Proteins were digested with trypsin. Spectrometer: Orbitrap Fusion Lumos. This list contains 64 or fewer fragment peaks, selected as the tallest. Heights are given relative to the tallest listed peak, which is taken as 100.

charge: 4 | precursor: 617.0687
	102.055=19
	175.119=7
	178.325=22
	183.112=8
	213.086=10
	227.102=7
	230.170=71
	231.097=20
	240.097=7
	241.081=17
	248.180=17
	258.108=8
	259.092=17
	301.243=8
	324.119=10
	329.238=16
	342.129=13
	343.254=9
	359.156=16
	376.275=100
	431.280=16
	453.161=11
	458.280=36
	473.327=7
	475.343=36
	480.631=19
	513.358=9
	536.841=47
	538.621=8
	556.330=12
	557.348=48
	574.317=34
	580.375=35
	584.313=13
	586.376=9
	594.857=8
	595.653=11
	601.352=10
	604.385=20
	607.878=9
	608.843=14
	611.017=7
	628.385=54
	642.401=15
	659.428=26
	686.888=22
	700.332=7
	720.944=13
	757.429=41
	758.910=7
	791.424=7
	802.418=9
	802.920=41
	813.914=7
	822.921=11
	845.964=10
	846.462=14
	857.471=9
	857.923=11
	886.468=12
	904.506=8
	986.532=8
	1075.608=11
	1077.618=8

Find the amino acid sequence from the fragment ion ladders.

The precursor m/z of 617.0687 at charge 4+ translates to a neutral mass of 2464.246 Da.

y ladder (C-terminus first), start = water + proton (19.018):
y1 376.275: +357.257 = K(+229.16)
y2 475.343: +99.068 = V
y3 604.385: +129.042 = E
Taking the last y ion from MH+ leaves 1860.87 = a gap of unknown composition

We read the b series from the N-terminus, starting from a proton (1.007):
b1 343.254: +342.247 = L/I with the terminal +229.16
b2 458.280: +115.026 = D
b3 557.348: +99.068 = V
b4 628.385: +71.037 = A
b5 757.429: +129.044 = E
b6 886.468: +129.039 = E

b 886.468 plus y 604.385 differs from the neutral mass plus two protons by 975.41 = a gap of unknown composition

What the steps support is [TMT6plex]-LDVAEE<975.41>EVK[TMT6plex]; they leave the rest open. L stands for leucine or isoleucine, which have the same mass.

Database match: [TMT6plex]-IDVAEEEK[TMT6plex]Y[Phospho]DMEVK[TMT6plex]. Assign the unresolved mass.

975.41 = EK[TMT6plex]Y[Phospho]DM (calculated 975.398)
The whole peptide comes to 2464.242 Da, against 2464.246 measured.

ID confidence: 0.99
Peak identities:
102.055	immonium E
230.170	whole tag
343.254	b1
376.275	y1
458.280	b2
475.343	y2
557.348	b3
586.376	y3-H2O
604.385	y3
628.385	b4
686.888	b8^2+
757.429	b5
886.468	b6